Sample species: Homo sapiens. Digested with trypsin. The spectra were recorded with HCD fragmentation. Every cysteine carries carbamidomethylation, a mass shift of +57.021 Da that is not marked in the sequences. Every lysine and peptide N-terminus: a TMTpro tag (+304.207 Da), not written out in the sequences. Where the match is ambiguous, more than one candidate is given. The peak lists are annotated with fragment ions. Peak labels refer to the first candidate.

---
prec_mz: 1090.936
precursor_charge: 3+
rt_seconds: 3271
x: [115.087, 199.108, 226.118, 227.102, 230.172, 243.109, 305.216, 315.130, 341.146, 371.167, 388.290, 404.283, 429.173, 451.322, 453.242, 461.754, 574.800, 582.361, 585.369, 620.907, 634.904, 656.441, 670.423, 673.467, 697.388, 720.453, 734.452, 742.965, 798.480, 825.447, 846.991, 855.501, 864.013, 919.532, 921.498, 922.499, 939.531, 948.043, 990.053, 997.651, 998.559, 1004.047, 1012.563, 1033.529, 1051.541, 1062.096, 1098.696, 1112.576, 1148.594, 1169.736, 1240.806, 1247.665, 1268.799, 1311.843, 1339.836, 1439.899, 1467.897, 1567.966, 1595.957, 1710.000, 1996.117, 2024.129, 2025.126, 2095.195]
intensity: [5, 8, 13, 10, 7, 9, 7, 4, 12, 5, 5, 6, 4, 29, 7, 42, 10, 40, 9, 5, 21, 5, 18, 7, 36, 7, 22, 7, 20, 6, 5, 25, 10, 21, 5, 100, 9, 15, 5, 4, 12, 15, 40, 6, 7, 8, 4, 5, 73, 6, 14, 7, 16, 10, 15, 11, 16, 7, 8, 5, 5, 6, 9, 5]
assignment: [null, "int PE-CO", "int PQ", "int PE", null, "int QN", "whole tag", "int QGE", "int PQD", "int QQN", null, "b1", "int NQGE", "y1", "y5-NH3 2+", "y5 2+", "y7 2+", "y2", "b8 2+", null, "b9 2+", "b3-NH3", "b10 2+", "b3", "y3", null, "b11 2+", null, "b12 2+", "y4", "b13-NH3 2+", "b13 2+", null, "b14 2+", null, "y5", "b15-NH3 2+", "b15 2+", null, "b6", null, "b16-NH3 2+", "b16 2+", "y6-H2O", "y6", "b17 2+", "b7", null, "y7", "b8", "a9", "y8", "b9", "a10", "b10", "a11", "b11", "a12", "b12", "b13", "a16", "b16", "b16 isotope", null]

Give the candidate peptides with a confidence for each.
* VLRPQVTAVAQQNQGEVPEPQDMK (probable)

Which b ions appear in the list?
b1, b3, b6, b7, b8, b9, b10, b11, b12, b13, b14, b15, b16 and b17.

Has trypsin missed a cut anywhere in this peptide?
Zero missed sites.

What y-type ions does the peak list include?
y1, y2, y3, y4, y5, y6, y7 and y8.

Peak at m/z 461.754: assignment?
The ion observed at m/z 461.754 is y5 2+. It represents the last 5 residues (PQDMK), charge 2+.